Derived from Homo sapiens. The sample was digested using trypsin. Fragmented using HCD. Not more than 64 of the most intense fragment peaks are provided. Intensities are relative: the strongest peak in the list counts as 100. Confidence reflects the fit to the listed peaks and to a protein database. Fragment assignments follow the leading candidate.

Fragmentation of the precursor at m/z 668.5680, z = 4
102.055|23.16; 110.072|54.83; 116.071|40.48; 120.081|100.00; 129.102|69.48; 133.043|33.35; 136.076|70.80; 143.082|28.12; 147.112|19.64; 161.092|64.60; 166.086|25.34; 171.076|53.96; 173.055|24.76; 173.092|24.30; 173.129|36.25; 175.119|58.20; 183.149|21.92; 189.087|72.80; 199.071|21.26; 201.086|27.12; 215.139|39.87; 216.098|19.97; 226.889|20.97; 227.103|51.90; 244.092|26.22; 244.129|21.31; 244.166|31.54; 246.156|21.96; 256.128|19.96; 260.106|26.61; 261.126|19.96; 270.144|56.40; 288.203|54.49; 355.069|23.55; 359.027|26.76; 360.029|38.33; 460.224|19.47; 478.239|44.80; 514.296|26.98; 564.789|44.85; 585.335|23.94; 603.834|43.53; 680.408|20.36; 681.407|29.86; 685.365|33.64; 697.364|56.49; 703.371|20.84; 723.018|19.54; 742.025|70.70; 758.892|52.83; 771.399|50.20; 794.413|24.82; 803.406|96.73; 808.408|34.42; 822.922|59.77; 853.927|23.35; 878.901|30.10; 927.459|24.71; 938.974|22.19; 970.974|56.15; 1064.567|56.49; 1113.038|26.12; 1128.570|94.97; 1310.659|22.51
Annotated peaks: y1 175.119, y2 288.203, y4 514.296, y5 585.335, y7 771.399, y10 1128.570, y10 2+ 564.789, y12 2+ 697.364, y14 2+ 803.406, y15 2+ 853.927, y16 2+ 927.459, y17 2+ 970.974, y19 3+ 723.018, y20 3+ 742.025, b2 189.087, y10-CH4SO 1064.567, y17-CH4SO 2+ 938.974, b2-H2O 171.076, b3-H2O 270.144, a2 161.092, EA-CO internal 173.092, EA internal 201.086, PE internal 227.103, VC(cam) internal 260.106, LM(ox) internal 261.126, PDHK internal 478.239, imm(E) 102.055, imm(H) 110.072, imm(F) 120.081, imm(C(cam)) 133.043
Possible peptides:
  STVC(cam)GPESFTPDHKPLM(ox)GEAPELR (0.99)
Theoretical neutral mass: 2670.2418 Da; Bonds covered: 14 of 23; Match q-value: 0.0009; Protein's organism: Homo sapiens